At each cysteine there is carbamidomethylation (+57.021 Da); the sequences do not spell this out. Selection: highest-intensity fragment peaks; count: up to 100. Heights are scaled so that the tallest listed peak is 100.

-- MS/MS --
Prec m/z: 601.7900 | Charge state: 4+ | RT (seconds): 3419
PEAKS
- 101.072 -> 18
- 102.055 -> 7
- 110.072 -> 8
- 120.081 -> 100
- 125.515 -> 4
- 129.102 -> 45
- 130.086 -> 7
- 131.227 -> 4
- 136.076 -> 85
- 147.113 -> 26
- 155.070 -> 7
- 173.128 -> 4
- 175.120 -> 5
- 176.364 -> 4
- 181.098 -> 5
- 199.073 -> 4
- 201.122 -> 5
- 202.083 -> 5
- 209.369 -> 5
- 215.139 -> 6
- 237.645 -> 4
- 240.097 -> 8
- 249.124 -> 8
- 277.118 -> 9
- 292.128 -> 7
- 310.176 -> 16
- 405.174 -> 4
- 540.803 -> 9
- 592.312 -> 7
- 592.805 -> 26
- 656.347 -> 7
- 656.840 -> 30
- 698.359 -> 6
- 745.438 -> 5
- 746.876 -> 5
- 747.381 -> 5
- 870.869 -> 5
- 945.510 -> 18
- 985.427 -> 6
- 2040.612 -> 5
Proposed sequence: FEQSASNFYQQQAEGHKLYK via the M+1 peak - strong, 90%
Elemental formula: C108H155N29O34; Explained intensity: 82%; Cleavages seen: 7 of 19; Source protein: Bridging integrator 2 (BIN2, Q9UBW5); Protein's organism: Homo sapiens; Measured neutral mass: 2403.131 Da (M+1 peak); Stretches of unproven order: F1-E2, S4-F8, Y9-Q12, A13-E14, G15-L18
Fragment annotation:
- y1 +K, 147.113
- y2 +Y, 310.176
- y6, 745.438
- y8 +AE, 945.510
- y12^2, 746.876
- b2 +FE, 277.118
- b3 +Q, 405.174
- y1-18, 129.102
- y1-17, 130.086
- y10-18^2, 592.312
- y10-17^2, 592.805
- y11-18^2, 656.347
- y11-17^2, 656.840
- a2, 249.124
- int. SN, 202.083
- int. YQ, 292.128
- imm(Q), 101.072
- imm(E), 102.055
- imm(H), 110.072
- imm(F), 120.081
- imm(Y), 136.076
- y12^2 isotope, 747.381

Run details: Organism of origin: Homo sapiens. Protease for the digest: trypsin. The data were collected using HCD fragmentation.